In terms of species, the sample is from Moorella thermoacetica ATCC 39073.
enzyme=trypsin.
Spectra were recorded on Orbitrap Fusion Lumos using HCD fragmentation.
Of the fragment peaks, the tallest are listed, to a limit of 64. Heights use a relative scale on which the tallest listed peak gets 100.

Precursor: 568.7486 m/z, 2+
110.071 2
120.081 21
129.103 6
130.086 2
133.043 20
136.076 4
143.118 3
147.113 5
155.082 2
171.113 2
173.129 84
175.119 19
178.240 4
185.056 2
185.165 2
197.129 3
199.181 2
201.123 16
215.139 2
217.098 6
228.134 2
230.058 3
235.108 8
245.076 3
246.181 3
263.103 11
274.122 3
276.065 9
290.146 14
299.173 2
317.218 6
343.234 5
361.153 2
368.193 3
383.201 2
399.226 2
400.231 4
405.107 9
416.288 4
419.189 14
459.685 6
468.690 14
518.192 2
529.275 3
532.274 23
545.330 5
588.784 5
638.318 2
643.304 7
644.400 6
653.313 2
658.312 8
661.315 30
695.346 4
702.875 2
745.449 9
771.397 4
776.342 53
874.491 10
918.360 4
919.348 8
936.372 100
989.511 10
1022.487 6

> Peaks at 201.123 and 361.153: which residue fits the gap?
A difference of 160.030 is observed; it matches cysteine (C) with carbamidomethylation, residue mass 160.031.

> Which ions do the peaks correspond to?
175.12: y1; 290.15: y2; 419.19: y3; 532.27: y4; 661.32: y5; 776.34: y6; 936.37: y7; 468.69: y7(2+); 201.12: b2; 361.15: b3; 643.30: y5-18; 918.36: y7-18; 919.35: y7-17; 459.69: y7-18(2+); 173.13: a2; 245.08: internal DE; 274.12: internal LC(cam); 276.07: internal C(cam)D; 405.11: internal C(cam)DE; 518.19: internal LC(cam)DE; 133.04: imm C(cam)

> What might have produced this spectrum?
SLC(cam)DELEDR
Assignment confidence: very strong, 99%

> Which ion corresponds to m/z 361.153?
m/z 361.153 is identified as b3, representing the first 3 residues (SLC), charge 1+.